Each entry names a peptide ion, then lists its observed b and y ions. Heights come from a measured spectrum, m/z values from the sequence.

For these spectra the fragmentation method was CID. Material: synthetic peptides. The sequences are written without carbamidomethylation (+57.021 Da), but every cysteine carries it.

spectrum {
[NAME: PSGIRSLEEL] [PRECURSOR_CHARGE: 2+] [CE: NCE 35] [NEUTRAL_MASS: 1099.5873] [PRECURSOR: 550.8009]
             No.              m/z    интенсивность        отнесение
               1          185.092                4             b(2)
               2          242.114                2             b(3)
               3          261.145                3             y(2)
               4          355.198                3             b(4)
               5          356.211                3           b(7)++
               6          390.187                2             y(3)
               7          420.732               15           b(8)++
               8          458.759                2           y(8)++
               9          485.254              100           b(9)++
              10          511.299                8             b(5)
              11          590.303                1             y(5)
              12          598.331                2             b(6)
              13          711.415               13             b(7)
              14          746.404                9             y(6)
              15          840.457               31             b(8)
              16          859.488                1             y(7)
              17          916.510               18             y(8)
              18          969.500               13             b(9)
              19         1003.542               12             y(9)
}

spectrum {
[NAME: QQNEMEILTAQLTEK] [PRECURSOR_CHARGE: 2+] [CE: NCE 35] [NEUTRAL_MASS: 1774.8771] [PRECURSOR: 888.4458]
             No.              m/z    интенсивность        отнесение
               1          257.124                1             b(2)
               2          276.155                2             y(2)
               3          371.167                2             b(3)
               4          377.203               11             y(3)
               5          490.287               14             y(4)
               6          500.210                2             b(4)
               7          573.324                1          y(10)++
               8          618.346               28             y(5)
               9          631.250                5             b(5)
              10          689.383               44             y(6)
              11          703.366                2          y(12)++
              12          760.293               11             b(6)
              13          790.430               91             y(7)
              14          824.417               15          y(14)++
              15          873.377               16             b(7)
              16          903.515              100             y(8)
              17          986.461               10             b(8)
              18         1016.599               56             y(9)
              19         1087.509                6             b(9)
              20         1145.641               52            y(10)
              21         1158.546                8            b(10)
              22         1276.682               37            y(11)
              23         1286.604                6            b(11)
              24         1399.689                5            b(12)
              25         1405.724                6            y(12)
              26         1500.736                2            b(13)
              27         1519.767               18            y(13)
              28         1629.779                2            b(14)
}

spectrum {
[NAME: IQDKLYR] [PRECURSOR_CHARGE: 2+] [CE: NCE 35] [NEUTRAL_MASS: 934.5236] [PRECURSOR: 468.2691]
             No.              m/z    интенсивность        отнесение
               1          175.119                4             y(1)
               2          242.150               16             b(2)
               3          243.140                2           b(4)++
               4          290.184                1           y(4)++
               5          338.182               13             y(2)
               6          347.698                4           y(5)++
               7          357.177               11             b(3)
               8          411.727               30           y(6)++
               9          451.266               33             y(3)
              10          485.272                2             b(4)
              11          579.361               24             y(4)
              12          598.356                5             b(5)
              13          694.388              100             y(5)
              14          761.419                5             b(6)
              15          822.447                6             y(6)
}

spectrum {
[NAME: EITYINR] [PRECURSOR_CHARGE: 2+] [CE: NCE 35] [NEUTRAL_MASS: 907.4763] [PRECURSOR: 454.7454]
             No.              m/z    интенсивность        отнесение
               1          175.119                6             y(1)
               2          243.134                9             b(2)
               3          283.158                1           y(4)++
               4          289.162               78             y(2)
               5          333.682               43           y(5)++
               6          344.182                2             b(3)
               7          402.246              100             y(3)
               8          507.245                1             b(4)
               9          565.309               34             y(4)
              10          620.329                2             b(5)
              11          666.357               40             y(5)
}

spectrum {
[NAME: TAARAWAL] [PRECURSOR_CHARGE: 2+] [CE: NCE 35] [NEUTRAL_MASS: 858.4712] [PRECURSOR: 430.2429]
             No.              m/z    интенсивность        отнесение
               1          132.102               20             y(1)
               2          173.092               22             b(2)
               3          203.139               34             y(2)
               4          244.129                3             b(3)
               5          329.177                9           b(6)++
               6          364.696               70           b(7)++
               7          379.719                3           y(7)++
               8          389.218                8             y(3)
               9          400.230               10             b(4)
              10          460.255                4             y(4)
              11          471.267               16             b(5)
              12          616.357                7             y(5)
              13          657.347               68             b(6)
              14          687.394               76             y(6)
              15          728.384              100             b(7)
              16          758.431                3             y(7)
}

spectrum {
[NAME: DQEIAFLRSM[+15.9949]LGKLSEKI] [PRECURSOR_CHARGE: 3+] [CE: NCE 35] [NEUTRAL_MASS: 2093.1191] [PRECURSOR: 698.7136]
             No.              m/z    интенсивность        отнесение
               1          244.093                9             b(2)
               2          260.197                2             y(2)
               3          373.135               19             b(3)
               4          444.282                2           y(8)++
               5          476.271                2             y(4)
               6          486.219                6             b(4)
               7          487.259                2           b(8)++
               8          557.257                4             b(5)
               9          561.315                1          y(10)++
              10          589.356                3             y(5)
              11          639.366                8          y(11)++
              12          660.834                5          b(11)++
              13          689.345                1          b(12)++
              14          704.325                6             b(6)
              15          717.451                1             y(6)
              16          769.442               42          y(13)++
              17          774.472                4             y(7)
              18          804.961               62          y(14)++
              19          809.935                2          b(14)++
              20          817.409                2             b(7)
              21          853.451                4          b(15)++
              22          861.503               82          y(15)++
              23          887.556                4             y(8)
              24          917.972               10          b(16)++
              25          926.024              100          y(16)++
              26          973.510                2             b(8)
              27          982.019               15          b(17)++
              28         1121.623                2            y(10)
}

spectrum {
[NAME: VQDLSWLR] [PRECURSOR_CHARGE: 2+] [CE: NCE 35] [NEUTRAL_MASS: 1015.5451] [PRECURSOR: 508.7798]
             No.              m/z    интенсивность        отнесение
               1          175.119                2             y(1)
               2          228.134               23             b(2)
               3          288.203                5             y(2)
               4          343.161               11             b(3)
               5          456.245                8             b(4)
               6          459.246               13           y(7)++
               7          474.282                9             y(3)
               8          543.277                2             b(5)
               9          561.314               20             y(4)
              10          674.398               12             y(5)
              11          729.357                2             b(6)
              12          789.425              100             y(6)
              13          842.441                2             b(7)
              14          917.484                2             y(7)
}

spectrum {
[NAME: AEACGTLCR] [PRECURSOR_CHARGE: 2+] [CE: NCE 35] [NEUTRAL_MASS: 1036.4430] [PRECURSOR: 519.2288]
             No.              m/z    интенсивность        отнесение
               1          175.119                5             y(1)
               2          201.087               33             b(2)
               3          272.124               19             b(3)
               4          303.655                1           y(5)++
               5          335.150               24             y(2)
               6          383.670               12           y(6)++
               7          419.189              100           y(7)++
               8          432.155               28             b(4)
               9          448.234               28             y(3)
              10          483.710                7           y(8)++
              11          489.176               11             b(5)
              12          549.281               14             y(4)
              13          590.224                8             b(6)
              14          606.303               85             y(5)
              15          703.308                7             b(7)
              16          766.333               51             y(6)
              17          837.371               68             y(7)
              18          863.339                5             b(8)
}

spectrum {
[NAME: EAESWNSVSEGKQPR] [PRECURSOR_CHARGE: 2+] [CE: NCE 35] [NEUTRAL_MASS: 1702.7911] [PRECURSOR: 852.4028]
             No.              m/z    интенсивность        отнесение
               1          272.172               20             y(2)
               2          330.130                7             b(3)
               3          400.230               24             y(3)
               4          401.214                4           y(7)++
               5          494.265                7           y(9)++
               6          528.325               11             y(4)
               7          585.347               64             y(5)
               8          603.241                7             b(5)
               9          644.326               16          y(11)++
              10          652.791                2          b(12)++
              11          687.842               49          y(12)++
              12          714.389               18             y(6)
              13          716.821                4          b(13)++
              14          717.284                4             b(6)
              15          752.363               16          y(13)++
              16          787.882               20          y(14)++
              17          801.421              100             y(7)
              18          804.316                7             b(7)
              19          900.490               24             y(8)
              20          903.384                4             b(8)
              21          987.522               44             y(9)
              22          990.416                2             b(9)
              23         1101.565               56            y(10)
              24         1176.480                4            b(11)
              25         1287.644               11            y(11)
              26         1304.575                4            b(12)
              27         1374.676                9            y(12)
              28         1432.634               16            b(13)
              29         1529.687                4            b(14)
}

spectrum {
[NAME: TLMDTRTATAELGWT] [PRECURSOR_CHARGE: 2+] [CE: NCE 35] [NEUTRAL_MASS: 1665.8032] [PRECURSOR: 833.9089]
             No.              m/z    интенсивность        отнесение
               1          306.145                4             y(2)
               2          346.180                1             b(3)
               3          363.166                2             y(3)
               4          461.206                2             b(4)
               5          476.250                8             y(4)
               6          596.287                3          b(11)++
               7          605.293               11             y(5)
               8          652.829                4          b(12)++
               9          676.330                6             y(6)
              10          681.340               13          b(13)++
              11          718.355               13             b(6)
              12          726.843                6          y(13)++
              13          774.380              100          b(14)++
              14          777.378                9             y(7)
              15          819.403                2             b(7)
              16          890.440               14             b(8)
              17          949.463                3             y(9)
              18          991.488               12             b(9)
              19         1062.525               37            b(10)
              20         1105.564                1            y(10)
              21         1191.567               32            b(11)
              22         1206.611                4            y(11)
              23         1304.651               28            b(12)
              24         1321.638                2            y(12)
              25         1361.673               23            b(13)
              26         1452.679                1            y(13)
}

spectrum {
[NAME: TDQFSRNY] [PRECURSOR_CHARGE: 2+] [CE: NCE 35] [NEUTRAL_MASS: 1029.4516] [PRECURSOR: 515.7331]
             No.              m/z    интенсивность        отнесение
               1          182.081               39             y(1)
               2          217.082               36             b(2)
               3          296.124               22             y(2)
               4          345.140               34             b(3)
               5          368.175                7           b(6)++
               6          407.696               83           y(6)++
               7          425.196               93           b(7)++
               8          452.225               29             y(3)
               9          465.209               10           y(7)++
              10          492.209               47             b(4)
              11          539.257               95             y(4)
              12          579.241                7             b(5)
              13          686.326              100             y(5)
              14          735.342               46             b(6)
              15          814.384               64             y(6)
              16          849.385               53             b(7)
              17          929.411                3             y(7)
}